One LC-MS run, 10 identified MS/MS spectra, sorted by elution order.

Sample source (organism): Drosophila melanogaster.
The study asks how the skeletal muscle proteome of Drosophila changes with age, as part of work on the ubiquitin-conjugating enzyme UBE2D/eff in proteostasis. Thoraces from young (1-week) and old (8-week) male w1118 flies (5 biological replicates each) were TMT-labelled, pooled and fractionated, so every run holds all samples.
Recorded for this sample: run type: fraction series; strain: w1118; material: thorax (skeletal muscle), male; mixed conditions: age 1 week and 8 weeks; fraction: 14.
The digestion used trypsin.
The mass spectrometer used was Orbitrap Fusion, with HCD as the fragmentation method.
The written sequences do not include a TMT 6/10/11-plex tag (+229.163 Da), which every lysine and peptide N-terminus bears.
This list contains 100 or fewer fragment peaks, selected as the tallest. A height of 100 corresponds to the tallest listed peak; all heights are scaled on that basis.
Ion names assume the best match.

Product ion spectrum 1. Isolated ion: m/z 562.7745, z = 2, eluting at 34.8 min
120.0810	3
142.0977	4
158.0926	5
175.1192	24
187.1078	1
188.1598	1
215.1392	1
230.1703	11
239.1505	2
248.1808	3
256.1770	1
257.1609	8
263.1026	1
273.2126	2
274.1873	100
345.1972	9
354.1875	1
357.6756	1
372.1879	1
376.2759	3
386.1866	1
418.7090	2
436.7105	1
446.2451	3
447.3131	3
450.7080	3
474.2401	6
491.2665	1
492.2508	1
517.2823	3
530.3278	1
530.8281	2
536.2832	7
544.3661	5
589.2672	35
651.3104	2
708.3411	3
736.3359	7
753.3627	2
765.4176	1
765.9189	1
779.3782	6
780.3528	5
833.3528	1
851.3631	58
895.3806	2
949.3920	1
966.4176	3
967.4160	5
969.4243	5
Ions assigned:
ion	m/z
y2	274.1873
b5	851.3631
b3	589.2672
y1	175.1192
whole tag	230.1703
b1	345.1972
y2-NH3	257.1609
b4	736.3359
y4	536.2832
b2	474.2401
y1-NH3	158.0926
y6	780.3528
a2	446.2451
imm(F)	120.0810
a4	708.3411
y5	651.3104
b5-H2O	833.3528
DF internal	263.1026
y2-H2O	256.1770
y3-NH3	372.1879
Proposed sequence: DEDFDVR
ID confidence: confident
Close rivals: -
Explained intensity: 81%

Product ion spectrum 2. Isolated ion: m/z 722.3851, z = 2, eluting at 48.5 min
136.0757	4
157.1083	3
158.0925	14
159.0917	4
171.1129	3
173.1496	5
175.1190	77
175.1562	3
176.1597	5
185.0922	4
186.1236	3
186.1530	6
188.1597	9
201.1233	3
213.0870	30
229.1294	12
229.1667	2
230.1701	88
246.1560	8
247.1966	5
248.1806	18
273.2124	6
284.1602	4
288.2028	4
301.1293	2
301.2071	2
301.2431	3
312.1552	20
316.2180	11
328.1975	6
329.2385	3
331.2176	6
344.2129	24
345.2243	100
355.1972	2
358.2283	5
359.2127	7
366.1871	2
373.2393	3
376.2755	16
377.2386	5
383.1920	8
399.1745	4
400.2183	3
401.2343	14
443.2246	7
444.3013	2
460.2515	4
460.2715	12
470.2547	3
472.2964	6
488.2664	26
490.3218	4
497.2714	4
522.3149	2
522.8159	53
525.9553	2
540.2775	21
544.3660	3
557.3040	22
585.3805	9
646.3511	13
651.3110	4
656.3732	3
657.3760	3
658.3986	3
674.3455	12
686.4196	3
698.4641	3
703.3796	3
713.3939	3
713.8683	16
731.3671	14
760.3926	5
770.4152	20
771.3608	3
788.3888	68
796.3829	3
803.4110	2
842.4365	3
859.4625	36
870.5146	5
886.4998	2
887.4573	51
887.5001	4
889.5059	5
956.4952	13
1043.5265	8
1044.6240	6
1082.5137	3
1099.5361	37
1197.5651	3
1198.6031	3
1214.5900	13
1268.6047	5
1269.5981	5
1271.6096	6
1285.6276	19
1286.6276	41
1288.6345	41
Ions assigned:
ion	m/z
y3	345.2243
whole tag	230.1701
y1	175.1190
b6	788.3888
b7	887.4573
b9	1099.5361
a7	859.4625
PD internal	213.0870
b3	488.2664
b1	344.2129
y5	557.3040
y5-NH3	540.2775
y8	770.4152
VPD internal	312.1552
p-NH3 2+	713.8683
b2	401.2343
y1-NH3	158.0925
b5	731.3671
y9	956.4952
a4	646.3511
y2-NH3	229.1294
a3	460.2715
b4	674.3455
a1	316.2180
y2	246.1560
y10	1043.5265
PDVA internal	383.1920
y4-NH3	443.2246
y3-NH3	328.1975
a6	760.3926
y4	460.2515
imm(W)	159.0917
PD-CO internal	185.0922
y7	713.3939
a2	373.2393
VA internal	171.1129
b6-NH3	771.3608
y1-H2O	157.1083
b10	1198.6031
y6	656.3732
b3-H2O	470.2547
b9-NH3	1082.5137
WGG internal	301.1293
Proposed sequence: NGSWGGVPDVAR
ID confidence: probable
Close rivals: -
Explained intensity: 67%

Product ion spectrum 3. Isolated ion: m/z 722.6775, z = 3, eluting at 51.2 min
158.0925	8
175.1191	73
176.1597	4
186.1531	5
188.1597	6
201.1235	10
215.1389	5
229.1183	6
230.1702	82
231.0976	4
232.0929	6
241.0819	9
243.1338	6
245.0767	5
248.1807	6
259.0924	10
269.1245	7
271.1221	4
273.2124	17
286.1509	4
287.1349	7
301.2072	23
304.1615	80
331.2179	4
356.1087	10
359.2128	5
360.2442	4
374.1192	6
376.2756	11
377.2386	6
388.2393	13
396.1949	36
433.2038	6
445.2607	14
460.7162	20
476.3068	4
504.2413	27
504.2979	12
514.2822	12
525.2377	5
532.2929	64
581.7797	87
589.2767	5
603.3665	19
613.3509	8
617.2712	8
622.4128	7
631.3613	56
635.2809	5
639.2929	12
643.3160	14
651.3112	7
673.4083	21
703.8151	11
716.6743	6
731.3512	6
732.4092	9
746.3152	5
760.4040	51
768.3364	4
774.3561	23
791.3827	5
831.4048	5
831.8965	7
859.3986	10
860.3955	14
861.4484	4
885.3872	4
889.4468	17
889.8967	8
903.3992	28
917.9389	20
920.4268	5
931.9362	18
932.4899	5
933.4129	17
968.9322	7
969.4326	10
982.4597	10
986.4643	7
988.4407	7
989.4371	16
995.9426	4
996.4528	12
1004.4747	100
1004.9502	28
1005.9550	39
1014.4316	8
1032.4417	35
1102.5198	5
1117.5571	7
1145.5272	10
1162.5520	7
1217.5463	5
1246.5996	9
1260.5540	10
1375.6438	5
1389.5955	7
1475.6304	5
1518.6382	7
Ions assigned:
ion	m/z
b8	1004.4747
y9 2+	581.7797
whole tag	230.1702
y2	304.1615
y1	175.1191
b4	532.2929
b5	631.3613
b6	760.4040
y6 2+	396.1949
y8-NH3	1032.4417
y7-NH3	903.3992
y4	504.2413
b1	301.2072
y6-NH3	774.3561
y7 2+	460.7162
a5	603.3665
b15 2+	931.9362
y16 2+	933.4129
a1	273.2124
b7	889.4468
b3	445.2607
y5-NH3	643.3160
b2	388.2393
y10 2+	639.2929
a4	504.2979
b4-H2O	514.2822
b16 2+	996.4528
y11 2+	703.8151
EE internal	259.0924
y9-NH3	1145.5272
VE-CO internal	201.1235
y10-NH3	1260.5540
EED-H2O internal	356.1087
EE-H2O internal	241.0819
b10	1246.5996
a6	732.4092
y15 2+	889.8967
y1-NH3	158.0925
b5-H2O	613.3509
b9	1117.5571
y12-NH3	1518.6382
b13 2+	831.8965
y11-NH3	1389.5955
y9	1162.5520
y2-NH3	287.1349
b8-H2O	986.4643
p-H2O 3+	716.6743
EED internal	374.1192
VE internal	229.1183
y3	433.2038
SGS internal	232.0929
IE internal	243.1338
b11	1375.6438
ED internal	245.0767
y8 2+	525.2377
IE-CO internal	215.1389
y6	791.3827
y7	920.4268
y12 2+	768.3364
y2-H2O	286.1509
a2	360.2442
a7	861.4484
EE-CO internal	231.0976
Proposed sequence: ASGSVEEDIEEMRAEER
ID confidence: confident
Close rivals: -
Explained intensity: 79%

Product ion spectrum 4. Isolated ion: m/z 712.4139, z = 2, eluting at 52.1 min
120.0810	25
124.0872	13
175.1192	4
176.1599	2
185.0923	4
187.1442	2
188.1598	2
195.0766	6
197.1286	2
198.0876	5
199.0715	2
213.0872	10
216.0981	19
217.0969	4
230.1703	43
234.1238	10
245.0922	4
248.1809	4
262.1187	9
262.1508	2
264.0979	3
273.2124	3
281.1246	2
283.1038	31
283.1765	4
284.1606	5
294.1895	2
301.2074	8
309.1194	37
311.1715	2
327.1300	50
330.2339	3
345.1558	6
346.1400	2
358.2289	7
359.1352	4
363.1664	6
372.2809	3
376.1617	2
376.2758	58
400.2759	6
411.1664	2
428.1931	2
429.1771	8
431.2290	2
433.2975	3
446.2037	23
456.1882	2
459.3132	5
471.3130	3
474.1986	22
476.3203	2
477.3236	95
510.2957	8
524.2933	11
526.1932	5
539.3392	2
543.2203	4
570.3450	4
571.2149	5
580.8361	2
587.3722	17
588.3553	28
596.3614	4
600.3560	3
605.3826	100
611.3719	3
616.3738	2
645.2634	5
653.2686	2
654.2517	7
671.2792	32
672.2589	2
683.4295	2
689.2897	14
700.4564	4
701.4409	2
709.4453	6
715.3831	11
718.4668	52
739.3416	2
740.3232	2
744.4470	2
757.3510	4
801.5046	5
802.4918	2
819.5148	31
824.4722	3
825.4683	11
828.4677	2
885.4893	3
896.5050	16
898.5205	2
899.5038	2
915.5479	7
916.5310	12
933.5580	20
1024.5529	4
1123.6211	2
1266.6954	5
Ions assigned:
ion	m/z
y1	376.2758
whole tag	230.1703
b5	715.3831
b1	301.2074
y4	709.4453
b2	400.2759
y3	596.3614
y7	1024.5529
a1	273.2124
b7	885.4893
b3	471.3130
b4	600.3560
y5	824.4722
a2	372.2809
b6	828.4677
y8	1123.6211
y2	539.3392
Proposed sequence: AVAEDLGYK
ID confidence: probable
Close rivals: -
Explained intensity: 15%

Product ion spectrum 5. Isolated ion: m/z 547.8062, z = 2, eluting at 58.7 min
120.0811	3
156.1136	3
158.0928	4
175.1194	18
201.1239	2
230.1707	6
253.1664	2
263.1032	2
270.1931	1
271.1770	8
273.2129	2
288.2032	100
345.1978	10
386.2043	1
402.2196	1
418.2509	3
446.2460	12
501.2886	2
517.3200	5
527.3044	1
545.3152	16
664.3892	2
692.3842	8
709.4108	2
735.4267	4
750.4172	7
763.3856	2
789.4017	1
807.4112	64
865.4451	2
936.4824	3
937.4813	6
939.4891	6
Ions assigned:
ion	m/z
y2	288.2032
b5	807.4112
y1	175.1194
b3	545.3152
b2	446.2460
b1	345.1978
y2-NH3	271.1770
b4	692.3842
y6	750.4172
whole tag	230.1707
a3	517.3200
y1-NH3	158.0928
a2	418.2509
imm(F)	120.0811
a4	664.3892
TV internal	201.1239
FD internal	263.1032
b3-H2O	527.3044
b5-H2O	789.4017
y3-NH3	386.2043
y2-H2O	270.1931
Proposed sequence: DTVFDLR
ID confidence: confident
Close rivals: -
Explained intensity: 89%

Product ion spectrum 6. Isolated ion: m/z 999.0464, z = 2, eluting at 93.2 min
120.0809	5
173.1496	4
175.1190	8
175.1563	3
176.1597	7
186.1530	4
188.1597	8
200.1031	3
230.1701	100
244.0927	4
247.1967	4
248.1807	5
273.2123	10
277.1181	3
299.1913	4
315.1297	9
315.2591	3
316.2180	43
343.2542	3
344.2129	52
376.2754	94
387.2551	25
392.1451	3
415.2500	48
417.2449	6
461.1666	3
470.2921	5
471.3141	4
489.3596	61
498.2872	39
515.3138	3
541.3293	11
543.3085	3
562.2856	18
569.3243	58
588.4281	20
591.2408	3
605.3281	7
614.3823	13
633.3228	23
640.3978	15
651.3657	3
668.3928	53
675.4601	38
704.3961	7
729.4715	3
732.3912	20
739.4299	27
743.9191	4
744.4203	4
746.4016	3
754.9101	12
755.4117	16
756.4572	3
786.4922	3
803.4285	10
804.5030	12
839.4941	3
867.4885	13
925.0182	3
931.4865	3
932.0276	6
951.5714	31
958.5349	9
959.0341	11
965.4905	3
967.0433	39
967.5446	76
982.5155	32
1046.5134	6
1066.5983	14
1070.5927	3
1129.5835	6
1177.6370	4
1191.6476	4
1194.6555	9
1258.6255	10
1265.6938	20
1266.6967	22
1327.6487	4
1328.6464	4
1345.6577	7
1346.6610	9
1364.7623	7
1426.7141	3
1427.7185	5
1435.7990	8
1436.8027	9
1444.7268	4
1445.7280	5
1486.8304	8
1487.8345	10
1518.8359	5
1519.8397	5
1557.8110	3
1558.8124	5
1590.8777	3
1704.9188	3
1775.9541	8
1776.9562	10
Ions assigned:
ion	m/z
whole tag	230.1701
y1	376.2754
p-CH4SO 2+ M+1	967.5446
y2	489.3596
b4-CH4SO	569.3243
b5-CH4SO	668.3928
b1	344.2129
b2	415.2500
a1	316.2180
p-CH4SO 2+	967.0433
b3-CH4SO	498.2872
y4	675.4601
b8-CH4SO	982.5155
y6	951.5714
b6-CH4SO	739.4299
a2	387.2551
b4	633.3228
y9 M+1	1266.6967
y3	588.4281
y9	1265.6938
b5	732.3912
b3	562.2856
y7	1066.5983
b7-CH4SO	867.4885
y5	804.5030
b10-CH4SO	1258.6255
b6	803.4285
y8	1194.6555
y11 M+1	1436.8027
AQD internal	315.1297
b11-CH4SO M+1	1346.6610
y11	1435.7990
y10	1364.7623
b11-CH4SO	1345.6577
a4	605.3281
a5	704.3961
b8	1046.5134
b9-CH4SO	1129.5835
b12-CH4SO M+1	1445.7280
imm(F)	120.0809
y12-CH4SO M+1	1519.8397
b13-CH4SO M+1	1558.8124
y12-CH4SO	1518.8359
QD internal	244.0927
b12-CH4SO	1444.7268
y8-NH3	1177.6370
FE internal	277.1181
b13-CH4SO	1557.8110
b7	931.4865
y5-H2O	786.4922
AQ internal	200.1031
DFE internal	392.1451
Proposed sequence: NAM[Oxidation]AVAQDFESVIK
ID confidence: confident
Close rivals: -
Explained intensity: 80%

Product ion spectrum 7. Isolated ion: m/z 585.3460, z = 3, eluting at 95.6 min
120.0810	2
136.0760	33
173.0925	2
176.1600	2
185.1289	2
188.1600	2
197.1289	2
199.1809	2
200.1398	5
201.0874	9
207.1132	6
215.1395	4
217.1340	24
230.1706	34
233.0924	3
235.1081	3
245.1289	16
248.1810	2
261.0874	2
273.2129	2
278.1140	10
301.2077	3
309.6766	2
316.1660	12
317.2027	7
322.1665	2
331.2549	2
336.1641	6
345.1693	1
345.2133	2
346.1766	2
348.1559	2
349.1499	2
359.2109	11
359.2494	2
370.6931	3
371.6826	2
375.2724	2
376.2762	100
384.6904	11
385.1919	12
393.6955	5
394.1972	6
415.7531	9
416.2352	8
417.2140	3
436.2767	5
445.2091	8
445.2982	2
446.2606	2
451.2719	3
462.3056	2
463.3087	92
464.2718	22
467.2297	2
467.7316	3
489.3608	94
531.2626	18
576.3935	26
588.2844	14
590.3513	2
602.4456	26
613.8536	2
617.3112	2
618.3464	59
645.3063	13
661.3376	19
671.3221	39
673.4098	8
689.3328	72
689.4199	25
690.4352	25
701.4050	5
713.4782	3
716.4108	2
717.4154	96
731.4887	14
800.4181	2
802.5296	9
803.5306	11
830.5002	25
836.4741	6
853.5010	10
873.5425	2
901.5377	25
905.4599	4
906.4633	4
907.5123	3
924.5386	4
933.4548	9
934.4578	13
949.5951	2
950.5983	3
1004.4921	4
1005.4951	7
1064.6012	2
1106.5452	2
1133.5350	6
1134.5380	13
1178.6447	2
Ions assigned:
ion	m/z
y1	376.2762
b5	717.4154
y2	463.3087
b4	618.3464
whole tag	230.1706
imm(Y)	136.0760
y3	576.3935
b6	830.5002
a5	689.4199
y4	690.4352
b7	901.5377
FP-CO internal	217.1340
b2	464.2718
FP internal	245.1289
YN internal	278.1140
y5	853.5010
y4-NH3	673.4098
b1	317.2027
AY-CO internal	207.1132
y5-NH3	836.4741
a2	436.2767
y6	924.5386
y6-NH3	907.5123
AY internal	235.1081
imm(F)	120.0810
AYN internal	349.1499
b9	1178.6447
a7	873.5425
y1-NH3	359.2494
b8	1064.6012
a4	590.3513
b2-H2O	446.2606
y2-H2O	445.2982
LA internal	185.1289
Proposed sequence: SFPGVLAYNISK
ID confidence: confident
Close rivals: -
Explained intensity: 54%

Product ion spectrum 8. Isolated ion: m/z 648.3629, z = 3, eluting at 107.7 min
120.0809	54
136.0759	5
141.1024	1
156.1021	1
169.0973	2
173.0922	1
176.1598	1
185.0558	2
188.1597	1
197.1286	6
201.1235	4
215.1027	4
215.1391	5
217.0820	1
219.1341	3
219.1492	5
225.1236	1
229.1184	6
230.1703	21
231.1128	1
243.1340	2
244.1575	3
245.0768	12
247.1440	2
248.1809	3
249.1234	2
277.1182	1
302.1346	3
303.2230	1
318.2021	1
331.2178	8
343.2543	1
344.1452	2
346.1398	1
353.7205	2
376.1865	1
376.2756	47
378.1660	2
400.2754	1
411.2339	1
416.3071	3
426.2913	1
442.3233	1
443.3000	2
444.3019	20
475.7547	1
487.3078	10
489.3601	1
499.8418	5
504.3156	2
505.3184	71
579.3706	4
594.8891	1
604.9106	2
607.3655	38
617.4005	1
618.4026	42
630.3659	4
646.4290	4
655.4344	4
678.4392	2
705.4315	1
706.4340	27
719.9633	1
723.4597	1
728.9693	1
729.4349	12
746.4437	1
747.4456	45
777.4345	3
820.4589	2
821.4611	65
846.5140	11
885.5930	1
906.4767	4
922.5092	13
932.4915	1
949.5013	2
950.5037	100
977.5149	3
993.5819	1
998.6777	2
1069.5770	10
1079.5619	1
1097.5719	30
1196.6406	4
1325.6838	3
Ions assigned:
ion	m/z
b6	950.5037
y2	505.3184
b5	821.4611
imm(F)	120.0809
y1	376.2756
y4	747.4456
y3	618.4026
b3	607.3655
b7	1097.5719
b4	706.4340
whole tag	230.1703
b2	444.3019
a6	922.5092
y4-H2O	729.4349
DE internal	245.0768
y5	846.5140
y2-H2O	487.3078
a7	1069.5770
b1	331.2178
VE internal	229.1184
EI-CO internal	215.1391
FV-CO internal	219.1492
imm(Y)	136.0759
VE-CO internal	201.1235
VD internal	215.1027
a3	579.3706
b8	1196.6406
y2-H2O 2+	244.1575
b9	1325.6838
a2	416.3071
a4	678.4392
FV internal	247.1440
VDE internal	344.1452
EI internal	243.1340
YVD internal	378.1660
EF-CO internal	249.1234
EI-H2O internal	225.1236
EFV internal	376.1865
y6	993.5819
DE-CO internal	217.0820
b7-H2O	1079.5619
EF internal	277.1182
b2-H2O	426.2913
b6-H2O	932.4915
a1	303.2230
Proposed sequence: TIYVDEFVEIEK
ID confidence: confident
Close rivals: -
Explained intensity: 89%

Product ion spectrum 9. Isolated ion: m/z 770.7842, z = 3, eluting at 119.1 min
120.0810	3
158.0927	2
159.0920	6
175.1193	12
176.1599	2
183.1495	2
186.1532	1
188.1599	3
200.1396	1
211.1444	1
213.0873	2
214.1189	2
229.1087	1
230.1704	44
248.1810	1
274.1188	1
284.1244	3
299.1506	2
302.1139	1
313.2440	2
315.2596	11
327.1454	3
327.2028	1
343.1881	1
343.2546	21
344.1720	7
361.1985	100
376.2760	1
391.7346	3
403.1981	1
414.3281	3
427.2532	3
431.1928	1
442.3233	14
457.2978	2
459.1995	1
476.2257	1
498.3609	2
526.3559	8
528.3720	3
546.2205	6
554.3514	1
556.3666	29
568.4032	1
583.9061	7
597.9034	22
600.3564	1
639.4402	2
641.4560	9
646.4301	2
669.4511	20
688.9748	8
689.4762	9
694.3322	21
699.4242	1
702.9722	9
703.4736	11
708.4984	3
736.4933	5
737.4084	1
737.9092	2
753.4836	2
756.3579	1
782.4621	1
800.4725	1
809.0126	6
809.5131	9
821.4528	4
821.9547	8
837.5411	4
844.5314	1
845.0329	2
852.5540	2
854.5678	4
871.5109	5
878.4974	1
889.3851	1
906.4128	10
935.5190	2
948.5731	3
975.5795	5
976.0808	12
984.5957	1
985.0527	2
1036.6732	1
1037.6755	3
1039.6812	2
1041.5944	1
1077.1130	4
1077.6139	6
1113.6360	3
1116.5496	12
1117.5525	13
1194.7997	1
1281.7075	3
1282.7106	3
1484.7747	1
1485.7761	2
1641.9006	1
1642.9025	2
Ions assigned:
ion	m/z
y2	361.1985
whole tag	230.1704
b3	556.3666
b7 2+	597.9034
b1	343.2546
y5	694.3322
b4	669.4511
b2	442.3233
y9 M+1	1117.5525
y9	1116.5496
y1	175.1193
b9 2+ M+1	703.4736
a1	315.2596
y7	906.4128
a4	641.4560
b9 2+	702.9722
b11 2+ M+1	809.5131
PAK internal	526.3559
y12 2+ M+1	821.9547
y2-NH3	344.1720
PDAFD internal	546.2205
b11 2+	809.0126
imm(W)	159.0920
b14 2+	975.5795
PAKPI internal	736.4933
y12 2+	821.4528
b6	837.5411
PDA internal	284.1244
imm(F)	120.0810
a2	414.3281
a3	528.3720
PD internal	213.0873
y1-NH3	158.0927
VN internal	214.1189
LP-CO internal	183.1495
b8 2+	646.4301
y12 M+1	1642.9025
LPAK internal	639.4402
y10 2+ M+1	737.9092
b12 2+ M+1	845.0329
y3-NH3	459.1995
y10 2+	737.4084
DW-CO internal	274.1188
y12	1641.9006
PDAF internal	431.1928
y7-NH3	889.3851
VNL internal	327.2028
b7	1194.7997
y2-H2O	343.1881
KPI internal	568.4032
b12 2+	844.5314
DW internal	302.1139
LP internal	211.1444
y3	476.2257
Proposed sequence: LVNLPAKPIPDAFDWR
ID confidence: confident
Close rivals: -
Explained intensity: 79%

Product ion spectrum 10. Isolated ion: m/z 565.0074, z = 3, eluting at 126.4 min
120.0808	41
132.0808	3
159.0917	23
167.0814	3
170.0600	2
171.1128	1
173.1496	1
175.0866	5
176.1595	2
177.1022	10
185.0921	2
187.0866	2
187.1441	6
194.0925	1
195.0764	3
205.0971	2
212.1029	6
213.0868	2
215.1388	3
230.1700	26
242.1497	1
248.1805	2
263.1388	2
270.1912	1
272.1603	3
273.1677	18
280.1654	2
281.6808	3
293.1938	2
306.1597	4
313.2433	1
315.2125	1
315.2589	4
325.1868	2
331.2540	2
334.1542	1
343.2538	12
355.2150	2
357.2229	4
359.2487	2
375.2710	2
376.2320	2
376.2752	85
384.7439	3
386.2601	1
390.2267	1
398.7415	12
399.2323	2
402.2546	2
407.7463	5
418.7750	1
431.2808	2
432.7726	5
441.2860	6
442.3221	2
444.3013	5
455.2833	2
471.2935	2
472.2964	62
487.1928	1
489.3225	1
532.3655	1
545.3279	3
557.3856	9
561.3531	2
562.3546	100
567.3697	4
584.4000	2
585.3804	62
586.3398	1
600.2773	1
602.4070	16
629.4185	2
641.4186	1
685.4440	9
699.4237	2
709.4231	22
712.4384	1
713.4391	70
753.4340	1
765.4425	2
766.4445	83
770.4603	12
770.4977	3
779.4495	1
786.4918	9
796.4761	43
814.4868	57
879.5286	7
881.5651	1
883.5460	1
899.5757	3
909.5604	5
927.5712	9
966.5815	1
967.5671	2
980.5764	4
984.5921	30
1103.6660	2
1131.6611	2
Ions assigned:
ion	m/z
y2	562.3546
y1	376.2752
y4	766.4445
b4	713.4391
b3	585.3804
b2	472.2964
b5	814.4868
b5-H2O	796.4761
imm(F)	120.0808
b7	984.5921
whole tag	230.1700
imm(W)	159.0917
y3	709.4231
y2-NH3 2+	273.1677
b1	343.2538
GF-CO internal	177.1022
a5	786.4918
a4	685.4440
b6	927.5712
a3	557.3856
y5	879.5286
TL-CO internal	187.1441
a2	444.3013
b6-H2O	909.5604
a1	315.2589
y6	980.5764
b3-H2O	567.3697
FW-CO internal	306.1597
a6	899.5757
y2-NH3	545.3279
TL internal	215.1388
y2 2+	281.6808
TLG internal	272.1603
b8	1131.6611
a8	1103.6660
GF internal	205.0971
y3 2+	355.2150
y1-NH3	359.2487
b7-NH3	967.5671
LQ internal	242.1497
FW internal	334.1542
b7-H2O	966.5815
LG internal	171.1128
Proposed sequence: LELQTLGFWK
ID confidence: confident
Close rivals: -
Explained intensity: 85%